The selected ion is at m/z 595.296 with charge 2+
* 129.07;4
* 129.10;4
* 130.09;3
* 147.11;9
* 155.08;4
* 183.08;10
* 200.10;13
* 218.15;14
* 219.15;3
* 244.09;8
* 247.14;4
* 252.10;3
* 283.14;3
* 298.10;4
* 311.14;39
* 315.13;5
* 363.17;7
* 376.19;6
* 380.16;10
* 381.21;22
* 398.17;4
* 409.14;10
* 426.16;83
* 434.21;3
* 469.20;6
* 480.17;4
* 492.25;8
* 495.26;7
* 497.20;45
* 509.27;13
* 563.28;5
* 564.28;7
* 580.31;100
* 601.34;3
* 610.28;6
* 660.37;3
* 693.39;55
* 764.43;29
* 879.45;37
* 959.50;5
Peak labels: {"y_1-18": 129.10, "y_1-17": 130.09, "y_1": 147.11, "a_2": 155.08, "b_2": 183.08, "int. AQ": 200.10, "y_2": 218.15, "int. QD": 244.09, "a_3": 283.14, "b_3": 311.14, "int. AQD": 315.13, "int. AQY": 363.17, "y_3": 381.21, "a_4": 398.17, "b_4-17": 409.14, "b_4": 426.16, "a_5": 469.20, "b_5-17": 480.17, "y_4-17": 492.25, "y_9-18^2+": 495.26, "b_5": 497.20, "y_4": 509.27, "y_5-17": 563.28, "y_5": 580.31, "b_6": 610.28, "y_6": 693.39, "y_7": 764.43, "y_8": 879.45}
Peptide: [Gln->pyro-Glu]-QAQDAIAQYAK
How sure: 99%
Modifications: cyclisation to pyroglutamate on the N-terminus
Bonds covered: 9 of 10
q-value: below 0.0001
Species: Ferrimicrobium acidiphilum
Order not fixed by the main ion series: Q1-A2

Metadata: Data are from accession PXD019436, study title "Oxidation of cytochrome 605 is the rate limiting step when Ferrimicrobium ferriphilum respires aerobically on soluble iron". Origin (species): Ferrimicrobium acidiphilum DSM 19497. Recorded for this sample: strain: DSM 19497; material: cells. Proteins were proteolysed with trypsin. Run on Orbitrap Fusion, fragmented with HCD.